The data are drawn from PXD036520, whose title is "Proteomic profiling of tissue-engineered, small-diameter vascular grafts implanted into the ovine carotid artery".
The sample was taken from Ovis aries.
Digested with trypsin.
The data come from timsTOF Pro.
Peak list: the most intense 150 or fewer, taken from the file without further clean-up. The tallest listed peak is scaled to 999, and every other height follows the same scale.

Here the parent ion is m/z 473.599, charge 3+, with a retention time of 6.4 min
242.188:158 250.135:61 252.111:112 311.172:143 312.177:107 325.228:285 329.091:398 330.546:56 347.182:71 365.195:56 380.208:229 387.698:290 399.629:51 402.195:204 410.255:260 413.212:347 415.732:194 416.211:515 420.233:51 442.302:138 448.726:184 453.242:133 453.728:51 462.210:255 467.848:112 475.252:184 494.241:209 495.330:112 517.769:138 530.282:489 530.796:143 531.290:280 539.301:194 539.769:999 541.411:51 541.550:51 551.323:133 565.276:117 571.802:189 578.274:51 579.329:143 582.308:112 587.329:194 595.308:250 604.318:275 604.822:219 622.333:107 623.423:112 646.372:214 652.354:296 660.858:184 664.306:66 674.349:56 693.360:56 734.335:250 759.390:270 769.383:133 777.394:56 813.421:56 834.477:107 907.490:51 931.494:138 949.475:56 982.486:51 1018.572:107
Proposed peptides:
1. VLKTAHENIHKE - 90%
Mods: none; Calculated monoisotopic mass: 1417.7678 Da; Bonds covered: 5 of 11; Organism: Ovis aries; Observed mass: 1417.775 Da
Marked peaks:
ion	m/z
y3	413.212
y6	769.383
y7++	453.728
y9++	539.769
b4	442.302
y5-H2O	622.333
y10-NH3++	595.308
b5-H2O	495.330